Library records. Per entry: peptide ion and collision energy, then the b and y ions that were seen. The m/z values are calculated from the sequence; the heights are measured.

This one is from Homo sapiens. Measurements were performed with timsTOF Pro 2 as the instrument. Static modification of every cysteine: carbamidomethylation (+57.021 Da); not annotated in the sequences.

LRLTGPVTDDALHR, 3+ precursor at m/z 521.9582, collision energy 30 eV
[541.346,1000] = b5+
[496.299,485] = y4+
[726.353,227] = y6+
[611.326,225] = y5+
[737.467,222] = b7+
[363.680,200] = y6++
[827.401,186] = y7+
[425.262,177] = y3+
[638.398,129] = b6+
[953.541,119] = b9+
[319.703,117] = b6++
[1139.605,117] = b11+
[270.192,108] = b2+
[484.324,98] = b4+
[926.469,98] = y8+
[312.178,95] = y2+
[1068.568,91] = b10+
[369.237,74] = b7++

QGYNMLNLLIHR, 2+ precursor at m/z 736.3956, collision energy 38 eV
[538.346,1000] = y4+
[425.262,902] = y3+
[878.557,692] = y7+
[651.430,623] = y5+
[765.473,497] = y6+
[1123.641,490] = y9+
[1009.598,455] = y8+
[594.234,441] = b5+
[175.119,392] = y1+
[312.178,378] = y2+
[349.151,364] = b3+
[1286.704,203] = y10+
[463.194,168] = b4+
[707.318,70] = b6+
[1343.725,70] = y11+

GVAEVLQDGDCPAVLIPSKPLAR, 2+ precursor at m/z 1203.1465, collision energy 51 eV
[994.641,1000] = y9+
[456.245,976] = b5+
[569.329,595] = b6+
[812.415,524] = b8+
[881.557,286] = y8+
[697.388,262] = b7+
[768.473,238] = y7+

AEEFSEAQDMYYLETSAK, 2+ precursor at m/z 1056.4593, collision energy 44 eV
[693.273,1000] = b6+
[1220.550,584] = y10+
[648.356,506] = y6+
[764.310,292] = b7+
[535.272,281] = y5+
[564.230,270] = b5+
[1105.523,236] = y9+
[406.230,157] = y4+
[811.420,135] = y7+
[1635.721,124] = y14+
[1419.646,112] = y12+

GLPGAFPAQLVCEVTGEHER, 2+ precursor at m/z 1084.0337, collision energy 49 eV
[543.293,1000] = b6+
[1328.626,684] = y11+
[839.441,570] = b9+
[570.263,494] = y4+
[728.332,494] = y6+
[396.224,405] = b5+
[1527.722,380] = y13+
[627.284,367] = y5+
[441.220,354] = y3+
[1456.685,354] = y12+
[1116.474,342] = y9+
[304.162,304] = y2+
[1215.542,304] = y10+
[1340.667,279] = b13+
[956.443,127] = y8+
[1624.775,127] = y14+

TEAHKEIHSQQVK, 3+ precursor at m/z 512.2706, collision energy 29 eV
[589.330,1000] = y5+
[231.098,790] = b2+
[581.286,659] = b10++
[645.315,517] = b11++
[548.809,483] = y9++
[726.389,472] = y6+
[363.698,466] = y6++
[696.331,460] = b6+
[717.378,455] = y12++
[517.257,432] = b9++
[968.516,409] = y8+
[617.339,398] = y10++
[473.741,386] = b8++
[502.298,386] = y4+
[567.289,364] = b5+
[839.473,324] = y7+
[374.240,301] = y3+
[652.857,284] = y11++
[420.240,278] = y7++
[946.474,261] = b8+
[694.849,239] = b12++
[439.194,216] = b4+
[1289.623,148] = b11+
[809.415,142] = b7+
[1096.611,131] = y9+

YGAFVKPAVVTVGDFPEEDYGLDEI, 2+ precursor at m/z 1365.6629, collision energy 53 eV
[261.145,1000] = y2+
[1232.704,648] = b12+
[1133.635,571] = b11+
[1032.588,406] = b10+
[1179.505,396] = y10+
[1551.821,330] = b15+
[666.361,286] = b6+
[546.277,231] = y5+
[709.340,231] = y6+
[1404.752,132] = b14+
[1441.601,132] = y12+
[1498.622,132] = y13+
[538.266,121] = b5+
[1326.574,121] = y11+
[834.451,110] = b8+
[933.519,110] = b9+

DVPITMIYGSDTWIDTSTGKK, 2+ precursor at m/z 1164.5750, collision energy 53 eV
[1338.654,1000] = y12+
[520.309,951] = y5+
[312.155,691] = b3+
[425.239,691] = b4+
[621.357,667] = y6+
[1395.675,642] = y13+
[736.384,531] = y7+
[1251.622,358] = y11+
[526.287,284] = b5+
[1558.738,259] = y14+
[1077.529,185] = b10+
[770.412,148] = b7+
[849.468,123] = y8+

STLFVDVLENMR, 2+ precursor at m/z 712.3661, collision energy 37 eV
[549.245,1000] = y4+
[876.424,705] = y7+
[1122.561,705] = y9+
[302.171,492] = b3+
[663.335,312] = b6+
[449.239,279] = b4+
[762.403,229] = b7+
[1235.645,205] = y10+
[420.202,188] = y3+
[662.329,188] = y5+
[761.397,180] = y6+
[975.493,172] = y8+

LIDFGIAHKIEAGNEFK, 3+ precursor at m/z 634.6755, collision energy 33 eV
[294.181,1000] = y2+
[907.452,544] = y8+
[794.368,532] = y7+
[423.224,506] = y3+
[707.378,468] = y13++
[780.912,468] = y14++
[594.288,329] = y5+
[586.807,304] = y10++
[1172.606,291] = y10+
[665.325,279] = y6+
[622.325,266] = y11++
[1035.547,152] = y9+
[838.426,139] = y15++
[498.287,127] = b9++

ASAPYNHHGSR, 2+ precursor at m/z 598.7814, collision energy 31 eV
[319.172,1000] = y3+
[593.290,857] = y5+
[967.449,839] = y8+
[707.333,696] = y6+
[870.397,696] = y7+